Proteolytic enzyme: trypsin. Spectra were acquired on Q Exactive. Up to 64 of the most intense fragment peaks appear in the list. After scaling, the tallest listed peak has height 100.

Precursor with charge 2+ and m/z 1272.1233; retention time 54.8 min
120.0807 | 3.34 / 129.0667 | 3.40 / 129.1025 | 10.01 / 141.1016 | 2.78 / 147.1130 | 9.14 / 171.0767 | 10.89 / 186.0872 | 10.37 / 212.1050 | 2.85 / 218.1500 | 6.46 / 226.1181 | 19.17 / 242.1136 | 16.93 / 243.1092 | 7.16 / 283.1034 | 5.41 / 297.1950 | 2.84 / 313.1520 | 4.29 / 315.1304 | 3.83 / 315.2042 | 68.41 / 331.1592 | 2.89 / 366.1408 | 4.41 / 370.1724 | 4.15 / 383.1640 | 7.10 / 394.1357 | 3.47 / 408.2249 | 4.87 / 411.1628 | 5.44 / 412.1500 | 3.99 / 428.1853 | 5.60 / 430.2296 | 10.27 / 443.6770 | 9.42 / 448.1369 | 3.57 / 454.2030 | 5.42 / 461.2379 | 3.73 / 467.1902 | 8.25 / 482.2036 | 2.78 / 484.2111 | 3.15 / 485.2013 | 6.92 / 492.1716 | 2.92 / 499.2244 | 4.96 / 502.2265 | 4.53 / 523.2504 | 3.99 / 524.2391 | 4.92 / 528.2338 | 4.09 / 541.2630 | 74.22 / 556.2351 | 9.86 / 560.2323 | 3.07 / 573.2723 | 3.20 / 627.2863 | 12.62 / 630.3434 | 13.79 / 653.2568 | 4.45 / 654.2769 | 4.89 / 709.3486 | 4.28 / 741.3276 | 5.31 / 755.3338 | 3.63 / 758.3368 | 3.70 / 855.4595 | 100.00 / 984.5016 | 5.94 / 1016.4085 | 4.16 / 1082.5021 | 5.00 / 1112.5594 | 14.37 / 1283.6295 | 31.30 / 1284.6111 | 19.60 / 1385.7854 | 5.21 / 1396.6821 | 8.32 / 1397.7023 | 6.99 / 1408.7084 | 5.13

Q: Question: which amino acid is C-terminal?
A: Lysine, K.

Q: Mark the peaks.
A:
y1: 147.1130
y2: 218.1500
y3: 315.2042
y4: 430.2296
y6: 630.3434
y8: 855.4595
y9: 984.5016
y11: 1112.5594
y13: 1283.6295
b4: 331.1592
b6: 502.2265
b7: 573.2723
b9: 758.3368
y1-H2O: 129.1025
y3-H2O: 297.1950
b2-H2O: 171.0767
b3-H2O: 242.1136
b4-H2O: 313.1520
b5-H2O: 370.1724
b6-H2O: 484.2111
b6-NH3: 485.2013
b7-NH3: 556.2351
b9-NH3: 741.3276
int AG: 129.0667
int NA: 186.0872
int PQ: 226.1181
int AGN: 243.1092
int NAE: 315.1304
int AEFI: 461.2379
int PQSLD: 541.2630
imm F: 120.0807

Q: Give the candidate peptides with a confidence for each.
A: {"TSAAGNANAEFIIGNGAEPQSLDPAK": "99%"}